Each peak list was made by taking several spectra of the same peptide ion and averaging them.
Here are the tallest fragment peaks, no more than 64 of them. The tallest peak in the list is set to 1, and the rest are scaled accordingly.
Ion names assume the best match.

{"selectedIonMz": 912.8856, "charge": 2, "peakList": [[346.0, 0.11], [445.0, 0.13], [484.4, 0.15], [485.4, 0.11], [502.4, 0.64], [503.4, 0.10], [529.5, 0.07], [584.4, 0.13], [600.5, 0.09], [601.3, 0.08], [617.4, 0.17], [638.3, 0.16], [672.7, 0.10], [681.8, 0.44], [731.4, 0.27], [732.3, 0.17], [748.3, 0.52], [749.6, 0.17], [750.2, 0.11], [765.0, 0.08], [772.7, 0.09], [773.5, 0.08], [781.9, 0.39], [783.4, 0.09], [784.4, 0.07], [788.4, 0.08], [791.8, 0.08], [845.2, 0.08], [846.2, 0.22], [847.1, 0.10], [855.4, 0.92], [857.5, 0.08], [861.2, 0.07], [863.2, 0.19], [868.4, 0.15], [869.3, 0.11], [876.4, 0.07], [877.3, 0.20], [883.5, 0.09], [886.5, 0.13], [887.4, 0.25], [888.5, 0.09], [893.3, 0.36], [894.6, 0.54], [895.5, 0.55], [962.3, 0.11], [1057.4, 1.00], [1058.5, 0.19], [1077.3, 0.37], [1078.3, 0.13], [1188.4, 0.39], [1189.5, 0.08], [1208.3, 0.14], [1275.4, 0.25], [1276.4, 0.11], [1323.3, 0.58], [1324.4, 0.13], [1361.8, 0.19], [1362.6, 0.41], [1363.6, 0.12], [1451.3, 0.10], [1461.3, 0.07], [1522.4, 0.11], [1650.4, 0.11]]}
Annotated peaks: 346.0 [b3-H2O]; 445.0 [b4-H2O]; 502.4 [y4]; 503.4 [y4 isotope]; 529.5 [y9++]; 617.4 [y5]; 638.3 [y11++]; 681.8 [y12++]; 731.4 [y13++ or y6-NH3]; 748.3 [y6]; 750.2 [b7-H2O]; 781.9 [y14++]; 845.2 [y7-H2O]; 855.4 [y15++]; 863.2 [y7]; 877.3 [a8]; 887.4 [b8-H2O]; 888.5 [b8-H2O isotope]; 962.3 [b9]; 1057.4 [y9]; 1058.5 [y9 isotope]; 1077.3 [b10]; 1078.3 [b10 isotope]; 1188.4 [y10]; 1189.5 [y10 isotope]; 1208.3 [b11]; 1275.4 [y11]; 1276.4 [y11 isotope]; 1323.3 [b12]; 1324.4 [b12 isotope]; 1362.6 [y12]; 1363.6 [y12 isotope]; 1451.3 [b13]; 1522.4 [b14]; 1650.4 [b15]
Proposed peptide: DFTVSSMHGDMDQAQR
Confidence: 0.99
Modified residues: none
Monoisotopic mass: 1823.7567 Da
Bonds covered: 13 of 15

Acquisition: Sample: Schizosaccharomyces pombe. Fragmentation: CID. MS2 resolution: low (0.5 m/z tolerance).